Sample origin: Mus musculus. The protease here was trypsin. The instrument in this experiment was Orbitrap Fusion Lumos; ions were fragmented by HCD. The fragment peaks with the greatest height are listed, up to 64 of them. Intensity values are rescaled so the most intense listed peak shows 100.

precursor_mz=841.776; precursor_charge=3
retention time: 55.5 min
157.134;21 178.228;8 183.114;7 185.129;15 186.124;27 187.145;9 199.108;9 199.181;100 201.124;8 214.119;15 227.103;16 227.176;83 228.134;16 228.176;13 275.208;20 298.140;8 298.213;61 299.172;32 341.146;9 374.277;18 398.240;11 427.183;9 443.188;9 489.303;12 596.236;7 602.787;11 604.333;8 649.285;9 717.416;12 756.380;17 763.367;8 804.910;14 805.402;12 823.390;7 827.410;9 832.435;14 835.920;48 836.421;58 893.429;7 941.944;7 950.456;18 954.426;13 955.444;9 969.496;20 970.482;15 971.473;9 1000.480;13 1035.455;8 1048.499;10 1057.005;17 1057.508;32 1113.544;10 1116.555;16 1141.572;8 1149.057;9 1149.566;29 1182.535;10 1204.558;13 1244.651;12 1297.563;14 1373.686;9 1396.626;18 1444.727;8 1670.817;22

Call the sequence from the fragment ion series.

Precursor m/z 841.776, charge 3+, neutral mass 2522.306 Da.

From the C-terminus, the y series, with water plus one proton (19.018) as its origin:
y2 275.208: +256.190 = a mass that would fit K + K
y3 374.277: +99.069 = V
y4 489.303: +115.026 = D
y5 604.333: +115.030 = D
y6 717.416: +113.083 = L/I
y7 832.435: +115.019 = D
y8 969.496: +137.061 = H
y9 1116.555: +147.059 = F
y10 1244.651: +128.096 = K
y11 1373.686: +129.035 = E
y12 1444.727: +71.041 = A
y14 1670.817: +226.090 = a gap that may be E + P (this step gives no order)
Difference between MH+ and the last y ion: 852.50 = a gap (residues unknown)

Reading from the N-terminal end, the b series starts at a proton (1.007):
b2 227.176: +226.169 = a mass that would fit L/I + L/I
b3 298.213: +71.037 = A

Between the cleavages of b 298.213 and y 1670.817, by the precursor mass: 555.29 = a gap (residues unknown)

Result: <gap 226.169>A<gap 555.29><gap 226.090>AEKFHDLDDV<gap 256.190>, incomplete where a mass is shown. Mass does not tell L from I, so L stands for either.

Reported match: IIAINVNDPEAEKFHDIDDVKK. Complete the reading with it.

II accounts for the 226.169 gap (calc. 226.168).
INVND accounts for the 555.29 gap (calc. 555.265).
PE accounts for the 226.090 gap (calc. 226.095).
KK accounts for the 256.190 gap (calc. 256.190).
The peptide's calculated mass is 2522.302 Da.

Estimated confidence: 0.99
Fragment ions:
  199.18 a2+
  227.18 b2+
  298.21 b3+
  836.42 y14++ 13C
  835.92 y14++
  299.17 internal AIN
  1057.51 y18++ 13C
  186.12 internal NV-CO
  1670.82 y14+
  157.13 internal IA-CO
  275.21 y2+
  969.50 y8+
  950.46 y16++
  374.28 y3+
  1057.01 y18++
  228.13 internal IN
  1116.56 y9+
  227.10 internal PE
  214.12 internal NV
  185.13 internal IA
  832.44 y7+
  228.18 b2+ 13C
  489.30 y4+
  1244.65 y10+
  717.42 y6+
  398.24 internal AINV
  1113.54 y19++
  1048.50 y18-NH3++
  199.11 internal PE-CO
  443.19 internal NVND
  827.41 y14-NH3++
  1373.69 y11+
  427.18 internal PEAE
  1149.06 y20++
  604.33 y5+
  1444.73 y12+
  298.14 internal PEA
  941.94 y16-NH3++
  893.43 y15++